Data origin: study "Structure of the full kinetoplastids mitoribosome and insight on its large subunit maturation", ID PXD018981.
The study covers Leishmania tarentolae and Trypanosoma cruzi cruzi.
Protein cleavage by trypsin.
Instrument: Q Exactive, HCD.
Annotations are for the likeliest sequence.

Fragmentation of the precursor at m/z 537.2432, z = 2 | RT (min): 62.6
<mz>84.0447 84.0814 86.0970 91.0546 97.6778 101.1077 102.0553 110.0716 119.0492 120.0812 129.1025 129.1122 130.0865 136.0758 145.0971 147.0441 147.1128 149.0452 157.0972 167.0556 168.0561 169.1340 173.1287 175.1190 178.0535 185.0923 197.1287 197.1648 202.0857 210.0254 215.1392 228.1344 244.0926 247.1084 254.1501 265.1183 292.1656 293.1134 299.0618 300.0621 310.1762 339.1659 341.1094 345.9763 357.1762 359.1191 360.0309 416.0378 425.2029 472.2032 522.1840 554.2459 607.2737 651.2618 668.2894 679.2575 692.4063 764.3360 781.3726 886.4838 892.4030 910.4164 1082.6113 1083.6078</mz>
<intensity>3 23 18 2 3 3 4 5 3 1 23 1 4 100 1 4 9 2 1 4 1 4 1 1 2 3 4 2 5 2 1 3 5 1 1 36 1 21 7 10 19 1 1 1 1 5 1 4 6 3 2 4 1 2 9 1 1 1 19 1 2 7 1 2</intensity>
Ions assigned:
136.0758 → immonium Y
265.1183 → a2
129.1025 → y1-H2O
84.0814 → immonium K-NH3
293.1134 → b2
781.3726 → y6
310.1762 → y2
86.0970 → immonium L/I
668.2894 → y5
147.1128 → y1
910.4164 → y7
425.2029 → y3
359.1191 → NED internal
244.0926 → NE internal
102.0553 → immonium E
130.0865 → y1-NH3
554.2459 → y4
472.2032 → INED internal
228.1344 → IN internal
84.0447 → immonium E-H2O
101.1077 → immonium K
651.2618 → y5-NH3
522.1840 → NEDY internal
892.4030 → y7-H2O
339.1659 → EIN-H2O internal
292.1656 → y2-H2O
341.1094 → NED-H2O internal
357.1762 → EIN internal
Top candidate: YEINEDYK
Confidence: 0.99
Precursor error: +0.5 ppm; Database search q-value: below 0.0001; Neutral mass: 1072.472 Da; Stretches of unproven order: none